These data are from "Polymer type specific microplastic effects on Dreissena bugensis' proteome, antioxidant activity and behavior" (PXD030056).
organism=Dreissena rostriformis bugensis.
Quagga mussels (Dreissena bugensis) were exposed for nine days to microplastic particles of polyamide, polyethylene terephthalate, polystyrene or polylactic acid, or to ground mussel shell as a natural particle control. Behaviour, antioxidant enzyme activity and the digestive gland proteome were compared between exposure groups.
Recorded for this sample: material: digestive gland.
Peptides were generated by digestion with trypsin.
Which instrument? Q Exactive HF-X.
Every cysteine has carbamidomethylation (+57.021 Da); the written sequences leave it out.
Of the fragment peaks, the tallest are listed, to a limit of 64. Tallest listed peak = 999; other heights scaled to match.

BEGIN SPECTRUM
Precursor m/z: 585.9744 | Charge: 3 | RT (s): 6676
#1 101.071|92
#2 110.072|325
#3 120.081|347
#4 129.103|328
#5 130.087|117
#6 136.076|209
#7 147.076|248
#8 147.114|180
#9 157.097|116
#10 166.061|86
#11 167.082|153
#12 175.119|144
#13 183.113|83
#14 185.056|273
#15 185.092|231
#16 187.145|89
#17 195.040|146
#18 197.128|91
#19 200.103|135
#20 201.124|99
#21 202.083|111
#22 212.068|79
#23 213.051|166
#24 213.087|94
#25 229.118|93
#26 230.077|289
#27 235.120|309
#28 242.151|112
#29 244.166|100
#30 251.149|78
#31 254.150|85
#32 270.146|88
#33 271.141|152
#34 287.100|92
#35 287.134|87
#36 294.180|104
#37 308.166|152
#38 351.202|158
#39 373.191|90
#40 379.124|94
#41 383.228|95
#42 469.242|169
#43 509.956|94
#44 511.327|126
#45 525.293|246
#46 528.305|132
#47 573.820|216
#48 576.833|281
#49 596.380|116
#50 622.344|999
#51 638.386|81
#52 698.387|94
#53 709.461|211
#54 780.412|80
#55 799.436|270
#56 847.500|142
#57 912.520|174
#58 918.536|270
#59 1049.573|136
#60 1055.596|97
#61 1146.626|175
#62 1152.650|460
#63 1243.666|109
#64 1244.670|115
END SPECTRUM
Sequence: DNPSVPPHLTAYLGFK (prob. 99%)
PTMs: none; Formula: C82H122N20O23; Calculated mass: 1754.8992 Da; Mass error: +1.3 ppm; Bonds covered: 10 of 15; Residues the ladder does not order: D1-N2, P3-V5, A11-L13
Ion assignments: y_1 (147.114); y_2 (294.180); y_3 (351.202); y_6 (698.387); y_7 (799.436); y_8 (912.520); y_9 (1049.573); y_9^2 (525.293); y_10 (1146.626); y_10^2 (573.820); y_11^2 (622.344); b_2 (230.077); y_1-H2O (129.103); y_1-NH3 (130.087); b_2-H2O (212.068); b_2-NH3 (213.051); a_2 (202.083); int PS-CO (157.097); int PS-H2O (167.082); int PS (185.092); int VP (197.128); int PH (235.120); int HL (251.149); imm. H (110.072); imm. F (120.081); imm. Y (136.076)